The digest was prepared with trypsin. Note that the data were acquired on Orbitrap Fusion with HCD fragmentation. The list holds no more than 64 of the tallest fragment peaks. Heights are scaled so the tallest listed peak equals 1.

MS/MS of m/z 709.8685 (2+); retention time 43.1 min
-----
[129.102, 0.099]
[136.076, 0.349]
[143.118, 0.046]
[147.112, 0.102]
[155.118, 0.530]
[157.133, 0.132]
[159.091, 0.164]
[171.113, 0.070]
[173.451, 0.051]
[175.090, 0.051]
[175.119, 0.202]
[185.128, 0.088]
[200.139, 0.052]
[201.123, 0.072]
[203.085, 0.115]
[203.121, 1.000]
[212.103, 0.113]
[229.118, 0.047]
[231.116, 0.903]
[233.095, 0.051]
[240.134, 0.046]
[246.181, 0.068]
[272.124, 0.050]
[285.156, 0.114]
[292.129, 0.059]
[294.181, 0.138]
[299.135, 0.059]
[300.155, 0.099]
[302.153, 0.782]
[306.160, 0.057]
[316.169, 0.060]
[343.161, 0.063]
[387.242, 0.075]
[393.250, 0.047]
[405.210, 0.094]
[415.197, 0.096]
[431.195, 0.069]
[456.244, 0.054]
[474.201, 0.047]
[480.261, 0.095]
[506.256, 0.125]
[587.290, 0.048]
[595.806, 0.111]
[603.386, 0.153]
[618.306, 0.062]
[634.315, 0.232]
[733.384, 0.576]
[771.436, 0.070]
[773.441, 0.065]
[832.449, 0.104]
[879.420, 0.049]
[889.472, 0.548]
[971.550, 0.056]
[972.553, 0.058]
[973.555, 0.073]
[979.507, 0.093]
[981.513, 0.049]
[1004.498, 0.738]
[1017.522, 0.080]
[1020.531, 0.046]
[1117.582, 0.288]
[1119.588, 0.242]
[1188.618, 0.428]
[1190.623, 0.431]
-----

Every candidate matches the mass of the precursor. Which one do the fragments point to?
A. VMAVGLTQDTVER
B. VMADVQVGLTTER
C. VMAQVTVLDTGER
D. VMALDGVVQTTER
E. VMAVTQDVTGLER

Result: D, VMALDGVVQTTER. Matched b and y fragment ions: 5 for A, 7 for B, 5 for C, 13 for D and 5 for E.

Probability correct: 99%
Ions assigned: 157.133 int AL-28, 175.090 int MA-28, 175.119 y1, 185.128 int AL, 201.123 int LD-28, 203.085 int MA, 203.121 a2, 229.118 int LD, 231.116 b2, 272.124 int DGV, 300.155 int ALD, 302.153 b3, 316.169 int MAL, 405.210 y3, 431.195 int MALD, 506.256 y4, 587.290 b6, 634.315 y5, 733.384 y6, 832.449 y7, 889.472 y8, 1004.498 y9, 1117.582 y10, 1188.618 y11